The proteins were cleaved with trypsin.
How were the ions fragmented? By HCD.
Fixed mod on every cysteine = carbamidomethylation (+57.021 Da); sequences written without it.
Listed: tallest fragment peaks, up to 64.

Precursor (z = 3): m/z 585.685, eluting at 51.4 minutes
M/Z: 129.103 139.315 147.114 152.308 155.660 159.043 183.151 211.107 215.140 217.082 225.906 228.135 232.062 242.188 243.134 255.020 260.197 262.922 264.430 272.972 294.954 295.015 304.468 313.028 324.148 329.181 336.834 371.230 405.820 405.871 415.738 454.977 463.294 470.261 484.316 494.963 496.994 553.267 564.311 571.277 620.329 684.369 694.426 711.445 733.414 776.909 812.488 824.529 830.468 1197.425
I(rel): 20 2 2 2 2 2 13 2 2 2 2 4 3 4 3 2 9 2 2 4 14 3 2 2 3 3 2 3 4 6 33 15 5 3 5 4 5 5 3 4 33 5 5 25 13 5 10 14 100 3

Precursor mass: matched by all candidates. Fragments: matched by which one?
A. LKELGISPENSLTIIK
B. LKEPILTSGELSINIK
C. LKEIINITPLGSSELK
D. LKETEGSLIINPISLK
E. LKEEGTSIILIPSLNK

LKEIINITPLGSSELK, option C. b and y ions matched to peaks: 5 for A, 4 for B, 12 for C, 4 for D and 3 for E.

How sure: 99%
Matched peaks: y1-H2O 129.103, y1 147.114, internal IT 215.140, internal SE 217.082, internal IN 228.135, b2 242.188, internal EI 243.134, y2 260.197, b3 371.230, y8++ 415.738, b8++ 463.294, internal EIIN 470.261, b4 484.316, internal PLGSSE 571.277, y6 620.329, b6 711.445, y7 733.414, b7 824.529, y8 830.468